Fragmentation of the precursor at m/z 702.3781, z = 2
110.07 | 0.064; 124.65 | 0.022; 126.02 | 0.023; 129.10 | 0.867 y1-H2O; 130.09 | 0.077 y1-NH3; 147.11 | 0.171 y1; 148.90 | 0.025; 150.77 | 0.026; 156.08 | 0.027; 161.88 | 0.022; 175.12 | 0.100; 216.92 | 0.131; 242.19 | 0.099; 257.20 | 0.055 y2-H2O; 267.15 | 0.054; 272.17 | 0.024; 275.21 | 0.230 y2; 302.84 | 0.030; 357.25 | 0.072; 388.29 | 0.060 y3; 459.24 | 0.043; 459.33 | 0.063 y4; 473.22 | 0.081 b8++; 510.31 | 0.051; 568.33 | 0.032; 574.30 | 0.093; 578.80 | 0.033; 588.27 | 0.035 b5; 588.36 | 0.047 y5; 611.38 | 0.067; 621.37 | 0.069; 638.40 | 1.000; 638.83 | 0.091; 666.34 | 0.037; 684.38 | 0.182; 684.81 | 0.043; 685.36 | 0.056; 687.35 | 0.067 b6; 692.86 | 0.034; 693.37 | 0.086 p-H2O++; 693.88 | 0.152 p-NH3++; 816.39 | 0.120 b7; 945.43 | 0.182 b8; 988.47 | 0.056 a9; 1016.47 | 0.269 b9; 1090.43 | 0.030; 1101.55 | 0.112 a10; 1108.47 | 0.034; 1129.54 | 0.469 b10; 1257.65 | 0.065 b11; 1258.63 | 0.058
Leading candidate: RESQSVEEALKK
Confidence in the match: 99%
Other possibilities: none found
Formula: C58H102N18O22
Theoretical neutral mass: 1402.7416 Da
Mass error: +0.0 ppm
Intensity explained: 55%
Cleavages seen: 7 of 11
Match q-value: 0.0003
Protein: GMP synthase [glutamine-hydrolyzing] (Gmps, Q3THK7)
Location: 278-289
Organism: Mus musculus
Neutral mass: 1402.742 Da

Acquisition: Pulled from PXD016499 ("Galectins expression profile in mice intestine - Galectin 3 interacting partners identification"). Organism(s): Mus musculus. Sample conditions: strain: C57BL/6; material: jejunum enterocytes. The peptides result from digestion with trypsin. For these spectra the fragmentation method was HCD.